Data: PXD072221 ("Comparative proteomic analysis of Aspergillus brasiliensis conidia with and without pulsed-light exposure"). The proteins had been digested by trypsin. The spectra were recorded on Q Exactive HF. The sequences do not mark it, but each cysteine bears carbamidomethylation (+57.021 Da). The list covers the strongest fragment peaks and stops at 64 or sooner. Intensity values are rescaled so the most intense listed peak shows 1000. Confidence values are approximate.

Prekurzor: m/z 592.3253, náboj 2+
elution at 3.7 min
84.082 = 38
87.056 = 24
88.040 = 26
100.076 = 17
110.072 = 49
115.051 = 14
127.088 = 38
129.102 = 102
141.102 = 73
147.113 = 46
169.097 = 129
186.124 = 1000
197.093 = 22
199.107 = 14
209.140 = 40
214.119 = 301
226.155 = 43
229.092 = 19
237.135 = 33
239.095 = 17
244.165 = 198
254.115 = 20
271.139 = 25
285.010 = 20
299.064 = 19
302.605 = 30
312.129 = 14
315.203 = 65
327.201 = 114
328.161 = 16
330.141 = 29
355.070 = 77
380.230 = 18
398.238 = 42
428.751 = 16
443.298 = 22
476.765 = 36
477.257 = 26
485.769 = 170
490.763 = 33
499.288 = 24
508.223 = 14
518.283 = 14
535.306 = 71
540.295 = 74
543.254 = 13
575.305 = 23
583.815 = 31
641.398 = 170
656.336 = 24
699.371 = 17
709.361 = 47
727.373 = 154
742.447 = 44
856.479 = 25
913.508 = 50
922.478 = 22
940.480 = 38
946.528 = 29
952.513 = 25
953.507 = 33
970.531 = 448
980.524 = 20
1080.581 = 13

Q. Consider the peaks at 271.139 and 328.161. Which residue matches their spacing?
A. The observed gap, 57.022, agrees with the residue mass of glycine (G), 57.021.

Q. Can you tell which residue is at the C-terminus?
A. K, that is, lysine.

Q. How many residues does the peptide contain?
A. Residue count: 12.

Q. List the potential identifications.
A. NVGGNTPTKAPK (prob. 99%)

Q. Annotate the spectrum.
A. 84.082 [imm(K-NH3)]; 87.056 [a1]; 115.051 [internal GG]; 129.102 [y1-H2O]; 141.102 [internal AP-CO]; 147.113 [y1]; 169.097 [internal AP]; 186.124 [a2]; 197.093 [b2-NH3]; 199.107 [internal TP]; 214.119 [b2]; 226.155 [y2-H2O]; 229.092 [internal GGN]; 244.165 [y2]; 254.115 [b3-NH3]; 271.139 [b3]; 315.203 [y3]; 327.201 [internal PTK]; 328.161 [b4]; 330.141 [internal GGNT]; 398.238 [internal PTKA]; 428.751 [y8++]; 443.298 [y4]; 476.765 [y10-H2O++]; 477.257 [y10-NH3++]; 485.769 [y10++]; 535.306 [y11++]; 543.254 [b6]; 583.815 [prec-NH3++]; 641.398 [y6]; 742.447 [y7]; 856.479 [y8]; 913.508 [y9]; 922.478 [b10-H2O]; 940.480 [b10]; 952.513 [y10-H2O]; 953.507 [y10-NH3]; 970.531 [y10]